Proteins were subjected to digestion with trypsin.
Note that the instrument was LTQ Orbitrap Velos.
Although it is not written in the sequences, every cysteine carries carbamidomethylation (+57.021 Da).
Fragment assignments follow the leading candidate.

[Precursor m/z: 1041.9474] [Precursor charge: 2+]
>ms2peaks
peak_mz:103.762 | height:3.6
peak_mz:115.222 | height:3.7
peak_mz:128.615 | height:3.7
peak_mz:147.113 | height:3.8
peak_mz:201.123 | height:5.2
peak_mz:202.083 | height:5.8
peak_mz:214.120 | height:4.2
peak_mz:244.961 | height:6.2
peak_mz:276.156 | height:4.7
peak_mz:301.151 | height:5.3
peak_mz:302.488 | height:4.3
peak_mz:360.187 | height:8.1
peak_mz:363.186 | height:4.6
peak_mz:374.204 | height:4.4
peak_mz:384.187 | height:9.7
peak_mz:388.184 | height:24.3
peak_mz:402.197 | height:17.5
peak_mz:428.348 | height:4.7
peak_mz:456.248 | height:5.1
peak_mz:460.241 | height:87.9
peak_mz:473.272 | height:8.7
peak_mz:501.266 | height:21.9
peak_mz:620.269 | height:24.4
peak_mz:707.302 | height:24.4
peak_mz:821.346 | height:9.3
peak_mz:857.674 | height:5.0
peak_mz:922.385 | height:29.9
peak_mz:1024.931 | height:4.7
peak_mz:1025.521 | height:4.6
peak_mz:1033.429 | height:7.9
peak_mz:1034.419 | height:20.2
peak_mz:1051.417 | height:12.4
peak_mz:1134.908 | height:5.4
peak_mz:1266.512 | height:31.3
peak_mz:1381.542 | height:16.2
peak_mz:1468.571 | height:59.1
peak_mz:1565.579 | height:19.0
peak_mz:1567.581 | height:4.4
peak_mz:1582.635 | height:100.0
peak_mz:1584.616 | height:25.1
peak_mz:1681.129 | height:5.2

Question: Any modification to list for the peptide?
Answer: No, none.

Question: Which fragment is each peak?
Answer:
147.11  y1
201.12  b2
202.08  SN internal
214.12  NV internal
276.16  y2
301.15  SNV internal
363.19  y3
374.20  a4
384.19  b4-H2O
388.18  SSNV internal
402.20  b4
460.24  y4
473.27  a5
501.27  b5
620.27  y5
707.30  y6
821.35  y7
922.39  y8
1033.43  precursor-NH3++
1034.42  y9-NH3
1051.42  y9
1266.51  y11
1381.54  y12
1468.57  y13
1565.58  y14-NH3
1582.64  y14

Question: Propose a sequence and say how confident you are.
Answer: ISSNVNSDSQETNSCPSEK (firm, 99%)

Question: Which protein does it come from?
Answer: Zinc finger protein 292 (ZNF292, A0A8V0XLS8), residues 2335 to 2353.

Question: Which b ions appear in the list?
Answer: b2, b4 and b5.